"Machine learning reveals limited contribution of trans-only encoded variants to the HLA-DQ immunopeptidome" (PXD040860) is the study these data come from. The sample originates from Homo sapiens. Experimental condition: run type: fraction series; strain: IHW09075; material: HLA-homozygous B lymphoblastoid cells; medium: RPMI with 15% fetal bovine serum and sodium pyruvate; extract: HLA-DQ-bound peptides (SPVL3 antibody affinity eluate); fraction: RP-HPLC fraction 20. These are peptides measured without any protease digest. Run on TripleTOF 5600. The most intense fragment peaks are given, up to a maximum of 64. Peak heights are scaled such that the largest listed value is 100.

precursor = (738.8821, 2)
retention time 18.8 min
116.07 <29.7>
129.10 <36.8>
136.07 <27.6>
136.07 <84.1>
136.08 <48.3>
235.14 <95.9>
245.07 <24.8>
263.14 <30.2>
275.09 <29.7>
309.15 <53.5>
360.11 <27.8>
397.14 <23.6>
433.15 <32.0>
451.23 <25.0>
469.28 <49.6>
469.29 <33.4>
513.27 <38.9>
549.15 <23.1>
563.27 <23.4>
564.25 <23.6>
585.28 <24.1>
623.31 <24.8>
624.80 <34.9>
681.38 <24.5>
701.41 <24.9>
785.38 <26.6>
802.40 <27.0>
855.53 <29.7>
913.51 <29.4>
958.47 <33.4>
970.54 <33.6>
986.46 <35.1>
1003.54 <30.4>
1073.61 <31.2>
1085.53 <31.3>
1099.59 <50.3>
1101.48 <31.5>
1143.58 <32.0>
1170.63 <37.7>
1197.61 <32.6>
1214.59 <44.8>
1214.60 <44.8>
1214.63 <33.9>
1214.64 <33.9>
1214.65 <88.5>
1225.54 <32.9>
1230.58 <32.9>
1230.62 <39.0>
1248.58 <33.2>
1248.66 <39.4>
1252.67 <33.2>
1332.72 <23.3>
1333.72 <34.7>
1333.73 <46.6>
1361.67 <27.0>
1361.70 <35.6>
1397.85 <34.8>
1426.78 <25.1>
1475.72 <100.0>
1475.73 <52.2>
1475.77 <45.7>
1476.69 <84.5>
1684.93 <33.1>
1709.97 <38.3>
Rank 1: YVDEDGVVRGASIP (90%)
Modified residues: none
Mass error: +16.3 ppm
Explained intensity: 27%
Protein: Calcium-binding and coiled-coil domain-containing protein 2 (CALCOCO2, Q13137)
Protein positions: 109-122
Observed mass: 1475.750 Da
Peak labels: 235.14 a2 | 136.07 immonium Y | 1099.59 y11 | 1214.60 y12 | 624.80 b12(2+) | 970.54 y10 | 1248.58 b12 | 1230.58 b12-H2O | 1197.61 y12-NH3 | 1143.58 b11-H2O | 263.14 b2 | 116.07 y1 | 855.53 y9 | 360.11 internal DED | 1361.67 b13 | 681.38 y7-H2O